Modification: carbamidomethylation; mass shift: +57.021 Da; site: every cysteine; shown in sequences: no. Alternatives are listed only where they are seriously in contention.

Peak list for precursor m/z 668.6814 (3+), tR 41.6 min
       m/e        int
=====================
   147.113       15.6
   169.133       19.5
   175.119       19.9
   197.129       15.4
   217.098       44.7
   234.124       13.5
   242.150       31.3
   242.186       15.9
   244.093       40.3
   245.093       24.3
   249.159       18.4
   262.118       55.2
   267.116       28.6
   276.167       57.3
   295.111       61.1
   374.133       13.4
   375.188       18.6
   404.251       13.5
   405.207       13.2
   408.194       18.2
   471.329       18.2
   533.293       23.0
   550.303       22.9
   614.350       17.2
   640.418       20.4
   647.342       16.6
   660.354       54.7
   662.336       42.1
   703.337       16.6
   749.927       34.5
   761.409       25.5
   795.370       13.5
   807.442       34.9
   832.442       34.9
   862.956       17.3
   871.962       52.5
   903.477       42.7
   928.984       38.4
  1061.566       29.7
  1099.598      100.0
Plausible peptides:
#1 FNEDGTLKPVAAVEEKEK (confidence 99%)
Modifications: none
Monoisotopic mass: 2003.0211 Da
Precursor error: +0.6 ppm
Share of listed intensity explained: 62%
Bonds covered: 13 of 17
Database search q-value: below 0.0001
Stretches of unproven order: G5-L7, P9-V10, K16-E17
Ion assignments: 1099.598 is y(10)+, 262.118 is b(2)+, 871.962 is y(16)++, 903.477 is y(8)+, 662.336 is y(5)+, 244.093 is NE internal, 928.984 is y(17)++, 807.442 is y(15)++, 832.442 is y(7)+, 749.927 is y(14)++, 242.150 is VAA internal, 761.409 is y(6)+, 245.093 is b(2)-NH3+, 533.293 is y(4)+, 550.303 is y(10)++, 169.133 is PV-CO internal, 862.956 is y(16)-H2O++, 614.350 is y(11)++, 242.186 is LK internal, 147.113 is y(1)+, 197.129 is PV internal, 404.251 is y(3)+, 234.124 is a(2)+, 374.133 is b(3)-NH3+

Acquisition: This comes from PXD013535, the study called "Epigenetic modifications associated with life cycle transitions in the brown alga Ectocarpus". The sample originates from Ectocarpus siliculosus. Sample details: strain: Ec32; material: histones from isolated nuclei; extract: acid-extracted histones, SDS-PAGE gel band, protease digest. Enzyme used for proteolysis: trypsin. The instrument in this experiment was Q Exactive HF-X; ions were fragmented by HCD.